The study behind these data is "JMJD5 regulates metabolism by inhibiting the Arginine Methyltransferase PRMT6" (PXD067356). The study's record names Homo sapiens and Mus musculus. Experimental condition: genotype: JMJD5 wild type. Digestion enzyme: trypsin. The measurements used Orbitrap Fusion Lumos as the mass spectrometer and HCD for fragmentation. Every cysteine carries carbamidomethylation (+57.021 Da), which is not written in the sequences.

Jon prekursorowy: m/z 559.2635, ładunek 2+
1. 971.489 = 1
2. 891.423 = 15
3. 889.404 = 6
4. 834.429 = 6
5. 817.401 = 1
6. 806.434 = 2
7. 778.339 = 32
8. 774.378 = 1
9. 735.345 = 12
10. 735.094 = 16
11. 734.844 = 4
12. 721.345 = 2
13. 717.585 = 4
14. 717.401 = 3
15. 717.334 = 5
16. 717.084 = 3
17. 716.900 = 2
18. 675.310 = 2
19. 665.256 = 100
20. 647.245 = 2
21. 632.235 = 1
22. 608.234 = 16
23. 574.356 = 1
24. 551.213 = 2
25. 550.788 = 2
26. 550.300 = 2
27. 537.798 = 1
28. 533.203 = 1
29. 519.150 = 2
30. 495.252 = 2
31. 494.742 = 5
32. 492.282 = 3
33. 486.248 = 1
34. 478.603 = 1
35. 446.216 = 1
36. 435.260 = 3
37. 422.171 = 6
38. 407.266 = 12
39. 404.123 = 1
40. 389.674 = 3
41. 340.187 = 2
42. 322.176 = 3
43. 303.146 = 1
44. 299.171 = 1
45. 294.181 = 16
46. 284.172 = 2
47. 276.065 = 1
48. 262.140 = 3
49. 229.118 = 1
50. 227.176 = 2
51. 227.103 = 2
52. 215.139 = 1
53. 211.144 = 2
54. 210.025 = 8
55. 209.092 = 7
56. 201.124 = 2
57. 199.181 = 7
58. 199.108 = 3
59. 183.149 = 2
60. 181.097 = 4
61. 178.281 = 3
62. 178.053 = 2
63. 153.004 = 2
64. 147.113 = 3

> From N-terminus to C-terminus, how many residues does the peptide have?
The peptide has 10 residues.

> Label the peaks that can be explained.
m/z 147.113: y1
m/z 183.149: internal PL-CO
m/z 199.108: a2
m/z 199.181: internal LL-CO
m/z 209.092: b2-H2O
m/z 211.144: internal PL
m/z 227.103: b2
m/z 227.176: internal LL
m/z 262.140: y2
m/z 276.065: internal CD
m/z 322.176: b3-H2O
m/z 340.187: b3
m/z 389.674: y7^2
m/z 404.123: internal GGEC
m/z 422.171: y3
m/z 435.260: b4-H2O
m/z 446.216: y8^2
m/z 492.282: b5-H2O
m/z 494.742: y9^2
m/z 533.203: y4-H2O
m/z 551.213: y4
m/z 608.234: y5
m/z 647.245: y6-H2O
m/z 665.256: y6
m/z 778.339: y7
m/z 891.423: y8

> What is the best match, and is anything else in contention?
EPLLGGECDK
Estimated probability: 99%